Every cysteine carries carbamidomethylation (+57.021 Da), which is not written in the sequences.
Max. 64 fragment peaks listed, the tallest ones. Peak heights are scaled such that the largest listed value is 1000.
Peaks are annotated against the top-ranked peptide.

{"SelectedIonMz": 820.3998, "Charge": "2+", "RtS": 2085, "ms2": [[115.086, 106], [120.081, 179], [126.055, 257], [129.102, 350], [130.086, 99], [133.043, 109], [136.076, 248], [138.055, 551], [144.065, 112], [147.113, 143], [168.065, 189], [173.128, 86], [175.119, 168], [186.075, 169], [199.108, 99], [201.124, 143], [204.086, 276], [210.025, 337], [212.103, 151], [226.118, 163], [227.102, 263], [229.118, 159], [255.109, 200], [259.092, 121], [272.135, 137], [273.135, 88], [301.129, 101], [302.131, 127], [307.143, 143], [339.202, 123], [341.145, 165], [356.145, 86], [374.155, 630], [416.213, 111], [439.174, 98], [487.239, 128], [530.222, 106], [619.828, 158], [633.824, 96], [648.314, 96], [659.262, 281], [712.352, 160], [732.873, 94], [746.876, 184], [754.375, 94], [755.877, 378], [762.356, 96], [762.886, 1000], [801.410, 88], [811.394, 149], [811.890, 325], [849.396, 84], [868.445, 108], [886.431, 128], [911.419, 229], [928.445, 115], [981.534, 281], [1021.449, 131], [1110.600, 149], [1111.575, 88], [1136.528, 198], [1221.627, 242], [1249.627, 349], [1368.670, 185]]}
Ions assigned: y_3 +PEE = 374.16 | y_4 +L = 487.24 | y_6 +PQ = 712.35 | y_7 +R = 868.45 | y_8 +I = 981.53 | y_11 +EEE = 1368.67 | y_12^2 +R = 762.89 | b_2 +DR = 272.14 | b_4 +EE = 530.22 | b_5 +E = 659.26 | b_7 +IR = 928.45 | b_10^2 +PQL = 633.82 | b_12^2 +PE = 746.88 | y_2-H2O = 259.09 | y_3-H2O = 356.15 | y_12-NH3^2 = 754.38 | b_2-NH3 = 255.11 | b_7-NH3 = 911.42 | b_9-NH3 = 1136.53 | b_10-NH3 = 1249.63 | precursor-H2O^2 = 811.39 | precursor-NH3^2 = 811.89 | int(PE-CO) = 199.11 | int(PQ) = 226.12 | int(PE) = 227.10 | int(PQL) = 339.20
Possible sequences:
* DREEEIRPQLPEE - confident, 99%
Mods: none
Chemical formula: C68H110N20O27
Theoretical neutral mass: 1638.7849 Da
Cleavages seen: 9 of 12
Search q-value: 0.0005
Source protein: Uncharacterized protein (A0AC11E7U5)
Residues: 102-114
Protein's organism: Ovis aries
Residues whose order the peaks leave open: P8-Q9, P11-E12

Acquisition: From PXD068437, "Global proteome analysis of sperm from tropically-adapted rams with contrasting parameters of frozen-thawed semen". In terms of species, the sample is from Ovis aries. Conditions of this sample: strain: hair sheep. Digest: trypsin. Spectra from Q Exactive Plus.